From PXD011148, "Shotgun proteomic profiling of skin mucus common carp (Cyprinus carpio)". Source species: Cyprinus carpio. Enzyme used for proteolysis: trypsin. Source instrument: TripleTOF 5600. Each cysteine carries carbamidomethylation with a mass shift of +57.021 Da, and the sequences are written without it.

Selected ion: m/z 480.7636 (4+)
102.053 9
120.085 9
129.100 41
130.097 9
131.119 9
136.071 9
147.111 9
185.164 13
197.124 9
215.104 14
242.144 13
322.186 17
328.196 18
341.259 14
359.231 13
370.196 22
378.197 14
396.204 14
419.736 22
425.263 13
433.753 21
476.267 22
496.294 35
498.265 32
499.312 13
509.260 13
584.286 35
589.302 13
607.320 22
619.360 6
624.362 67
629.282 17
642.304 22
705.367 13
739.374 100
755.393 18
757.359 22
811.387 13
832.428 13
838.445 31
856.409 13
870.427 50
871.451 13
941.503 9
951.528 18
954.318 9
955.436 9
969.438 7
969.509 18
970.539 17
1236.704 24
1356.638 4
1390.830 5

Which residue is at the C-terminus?
Residue: arginine (R).

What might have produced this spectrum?
LQRELDDVLVDQAHLR (very strong, 99%)

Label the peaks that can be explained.
425.263: y3 | 496.294: y4 | 624.362: y5 | 739.374: y6 | 370.196: y6^2 | 838.445: y7 | 419.736: y7^2 | 951.528: y8 | 476.267: y8^2 | 242.144: b2 | 755.393: b6 | 378.197: b6^2 | 870.427: b7 | 969.509: b8 | 607.320: y5-NH3 | 941.503: a8 | 322.186: int. AHL | 102.053: Imm-E

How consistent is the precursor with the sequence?
Since the calculated m/z is 480.7629, the error works out to +1.5 ppm.

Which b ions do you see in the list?
b2, b6, b7 and b8.